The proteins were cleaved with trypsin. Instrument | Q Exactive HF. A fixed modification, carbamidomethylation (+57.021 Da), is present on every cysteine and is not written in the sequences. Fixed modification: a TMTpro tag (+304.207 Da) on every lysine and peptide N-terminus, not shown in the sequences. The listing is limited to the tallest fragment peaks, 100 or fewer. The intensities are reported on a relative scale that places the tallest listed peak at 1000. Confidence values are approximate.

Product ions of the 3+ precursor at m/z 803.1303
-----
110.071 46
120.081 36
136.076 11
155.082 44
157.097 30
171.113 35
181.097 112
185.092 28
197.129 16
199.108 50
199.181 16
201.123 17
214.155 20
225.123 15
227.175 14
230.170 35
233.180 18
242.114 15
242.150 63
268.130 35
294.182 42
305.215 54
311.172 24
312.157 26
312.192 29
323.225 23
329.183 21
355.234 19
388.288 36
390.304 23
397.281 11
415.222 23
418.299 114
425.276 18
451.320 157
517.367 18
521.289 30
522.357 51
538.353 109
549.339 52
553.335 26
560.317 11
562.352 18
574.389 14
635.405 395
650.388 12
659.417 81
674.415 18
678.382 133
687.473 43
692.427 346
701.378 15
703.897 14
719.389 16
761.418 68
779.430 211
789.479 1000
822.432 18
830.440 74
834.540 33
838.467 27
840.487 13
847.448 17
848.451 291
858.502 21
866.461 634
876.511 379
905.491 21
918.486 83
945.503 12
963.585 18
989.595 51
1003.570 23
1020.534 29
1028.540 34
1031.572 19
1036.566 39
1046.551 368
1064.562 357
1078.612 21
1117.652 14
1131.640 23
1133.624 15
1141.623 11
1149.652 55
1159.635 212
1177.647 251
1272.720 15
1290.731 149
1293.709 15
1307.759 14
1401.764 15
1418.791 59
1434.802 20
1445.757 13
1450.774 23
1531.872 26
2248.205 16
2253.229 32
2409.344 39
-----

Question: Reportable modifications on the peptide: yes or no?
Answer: None to report.

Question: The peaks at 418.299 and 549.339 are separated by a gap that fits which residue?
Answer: gap=131.040; residue=methionine (M); residue mass=131.040

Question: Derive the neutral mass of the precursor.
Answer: From (m/z − 1.00728) × 3 we get 2406.369 Da.

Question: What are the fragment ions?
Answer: 451.320 [y1 +K]; 538.353 [y2 +S]; 635.405 [y3 +P]; 692.427 [y4 +G]; 789.479 [y5 +P]; 876.511 [y6 +S]; 989.595 [y7 +I]; 1117.652 [y8 +Q]; 418.299 [b1 +I]; 549.339 [b2 +M]; 678.382 [b3 +E]; 779.430 [b4 +T]; 866.461 [b5 +S]; 1064.562 [b7 +PT]; 1177.647 [b8 +L]; 1290.731 [b9 +L]; 1418.791 [b10 +Q]; 1531.872 [b11 +I]; 674.415 [y4-H2O]; 858.502 [y6-H2O]; 761.418 [b4-H2O]; 848.451 [b5-H2O]; 945.503 [b6-H2O]; 1046.551 [b7-H2O]; 1159.635 [b8-H2O]; 1272.720 [b9-H2O]; 1401.764 [b10-NH3]; 390.304 [a1]; 650.388 [a3]; 838.467 [a5]; 1036.566 [a7]; 1149.652 [a8]; 155.082 [internal PG]; 157.097 [internal SP-CO]; 171.113 [internal PT-CO]; 181.097 [internal PT-H2O]; 185.092 [internal SP]; 199.108 [internal PT]; 199.181 [internal LL-CO]; 201.123 [internal IS]; 214.155 [internal LQ-CO]; 227.175 [internal LL]; 242.114 [internal SPG]; 242.150 [internal LQ]; 294.182 [internal PTL-H2O]; 311.172 [internal QIS-H2O]; 312.192 [internal PTL]; 329.183 [internal QIS]; 355.234 [internal LLQ]; 425.276 [internal PTLL]; 553.335 [internal PTLLQ]; 305.215 [cleaved tag]

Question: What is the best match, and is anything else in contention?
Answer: IMETSPTLLQISPGPSK, almost certain

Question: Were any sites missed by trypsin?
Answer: Zero.

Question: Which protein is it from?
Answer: Rab11 family-interacting protein 5 (Rab11fip5, A0A0G2K1W1), residues 1301 to 1317.

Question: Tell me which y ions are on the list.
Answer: y1, y2, y3, y4, y5, y6, y7 and y8.

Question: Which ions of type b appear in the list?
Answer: b1, b2, b3, b4, b5, b7, b8, b9, b10 and b11.